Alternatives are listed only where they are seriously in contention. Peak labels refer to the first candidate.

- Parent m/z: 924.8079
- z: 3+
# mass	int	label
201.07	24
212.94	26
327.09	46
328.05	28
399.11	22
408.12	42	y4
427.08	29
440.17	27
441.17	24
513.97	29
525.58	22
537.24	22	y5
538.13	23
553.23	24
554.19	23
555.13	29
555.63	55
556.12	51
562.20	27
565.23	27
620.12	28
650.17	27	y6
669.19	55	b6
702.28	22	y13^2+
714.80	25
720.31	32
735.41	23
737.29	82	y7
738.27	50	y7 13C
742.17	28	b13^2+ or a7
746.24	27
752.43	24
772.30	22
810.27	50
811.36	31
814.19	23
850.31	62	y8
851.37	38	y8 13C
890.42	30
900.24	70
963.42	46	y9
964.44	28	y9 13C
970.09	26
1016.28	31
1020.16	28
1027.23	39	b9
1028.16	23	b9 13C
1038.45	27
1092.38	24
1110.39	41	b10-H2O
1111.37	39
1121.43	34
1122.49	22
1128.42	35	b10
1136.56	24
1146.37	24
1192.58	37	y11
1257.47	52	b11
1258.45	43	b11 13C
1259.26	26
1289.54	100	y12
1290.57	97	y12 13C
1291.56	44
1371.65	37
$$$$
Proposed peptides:
- IPDDVETQETELLPTQLISLESSSK, near certain
Monoisotopic mass: 2771.3964 Da | Precursor error: +2.0 ppm | Cleavages seen: 13 of 24 | From protein: Protein serine/threonine phosphatase (Tery_0619, Q118L2) | Protein positions: 446-470 | Precursor neutral mass: 2771.402 Da | Order taken from the database: I1-E6, T7-E9, T15-Q16, S22-K25

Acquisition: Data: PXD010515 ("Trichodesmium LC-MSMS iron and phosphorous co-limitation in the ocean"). The sample under study is from Trichodesmium erythraeum IMS101. Sample conditions: strain: IMS101. Protease used: trypsin. Which instrument? Orbitrap Fusion. MS2 resolution: low (0.5 m/z tolerance).